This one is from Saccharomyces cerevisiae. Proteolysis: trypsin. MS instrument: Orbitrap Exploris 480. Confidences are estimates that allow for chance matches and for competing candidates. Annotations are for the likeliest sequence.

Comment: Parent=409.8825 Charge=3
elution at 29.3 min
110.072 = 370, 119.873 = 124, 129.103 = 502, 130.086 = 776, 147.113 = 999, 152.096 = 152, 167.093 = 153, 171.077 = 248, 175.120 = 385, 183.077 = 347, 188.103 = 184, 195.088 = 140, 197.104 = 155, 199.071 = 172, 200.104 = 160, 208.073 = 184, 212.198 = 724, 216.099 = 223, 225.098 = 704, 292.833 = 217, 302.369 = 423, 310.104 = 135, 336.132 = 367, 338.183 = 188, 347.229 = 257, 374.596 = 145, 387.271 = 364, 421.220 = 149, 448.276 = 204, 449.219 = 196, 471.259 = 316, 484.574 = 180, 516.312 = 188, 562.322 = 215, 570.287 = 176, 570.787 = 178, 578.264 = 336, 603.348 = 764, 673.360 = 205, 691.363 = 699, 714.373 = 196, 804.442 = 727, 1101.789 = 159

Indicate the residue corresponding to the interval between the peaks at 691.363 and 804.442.
Peak-to-peak difference 113.079; matches leucine or isoleucine (L/I), residue mass 113.084.

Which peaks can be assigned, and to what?
y1 +K = 147.113, y3 +SI = 347.229, y4 +T = 448.276, y5 +N = 562.322, y6 +E = 691.363, y7 +L = 804.442, y8++ +H = 471.259, b2 +AQ = 200.104, y1-H2O = 129.103, y1-NH3 = 130.086, y6-H2O = 673.360, y10-NH3++ = 570.287, b2-NH3 = 183.077, internal-SHL = 338.183, imm H = 110.072, y10-NH3++ 13C = 570.787

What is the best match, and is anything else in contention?
AQSHLENTSIK
Estimated probability: 99%
Other possibilities: none close

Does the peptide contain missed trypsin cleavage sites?
It has none.